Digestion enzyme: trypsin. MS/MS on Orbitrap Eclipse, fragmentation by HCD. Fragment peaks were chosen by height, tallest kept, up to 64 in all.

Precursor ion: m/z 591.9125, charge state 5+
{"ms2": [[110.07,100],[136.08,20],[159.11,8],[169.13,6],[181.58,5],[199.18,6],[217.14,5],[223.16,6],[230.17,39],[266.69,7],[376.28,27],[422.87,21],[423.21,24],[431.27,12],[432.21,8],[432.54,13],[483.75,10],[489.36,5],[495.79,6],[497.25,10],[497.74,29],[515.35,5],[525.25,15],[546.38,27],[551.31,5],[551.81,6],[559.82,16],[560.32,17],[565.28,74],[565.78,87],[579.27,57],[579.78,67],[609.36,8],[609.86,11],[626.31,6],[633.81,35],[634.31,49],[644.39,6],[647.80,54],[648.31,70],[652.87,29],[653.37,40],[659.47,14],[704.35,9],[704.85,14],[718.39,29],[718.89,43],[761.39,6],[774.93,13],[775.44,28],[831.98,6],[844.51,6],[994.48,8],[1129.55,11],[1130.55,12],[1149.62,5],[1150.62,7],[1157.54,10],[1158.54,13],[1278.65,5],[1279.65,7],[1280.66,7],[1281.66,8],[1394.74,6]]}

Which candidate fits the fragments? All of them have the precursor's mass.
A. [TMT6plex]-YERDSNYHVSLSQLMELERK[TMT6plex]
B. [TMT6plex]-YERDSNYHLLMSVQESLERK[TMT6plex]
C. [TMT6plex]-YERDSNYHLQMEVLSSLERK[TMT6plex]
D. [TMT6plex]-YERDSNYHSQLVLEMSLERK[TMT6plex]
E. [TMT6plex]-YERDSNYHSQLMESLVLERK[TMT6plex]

[TMT6plex]-YERDSNYHLLMSVQESLERK[TMT6plex], candidate B.

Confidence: 99%
Peak assignments:
110.07  imm(H)
648.31  b8^2+ iso1
579.78  b7^2+ iso1
579.27  b7^2+
647.80  b8^2+
718.89  y10^2+ iso1
653.37  y9^2+ iso1
230.17  whole tag
497.74  b6^2+
652.87  y9^2+
718.39  y10^2+
376.28  y1
136.08  imm(Y)
560.32  y7^2+ iso1
559.82  y7^2+
704.85  b9^2+ iso1
774.93  y11^2+
432.54  b8^3+ iso1
1158.54  b7 iso1
431.27  y5^2+
1130.55  a7 iso1
1129.55  a7
609.86  y8^2+ iso1
1157.54  b7
704.35  b9^2+
609.36  y8^2+
432.21  b8^3+
994.48  b6
266.69  y2^2+
644.39  y3-NH3
844.51  y5-NH3
495.79  y6^2+
551.81  y7-NH3^2+ iso1
515.35  y2-NH3
551.31  y7-NH3^2+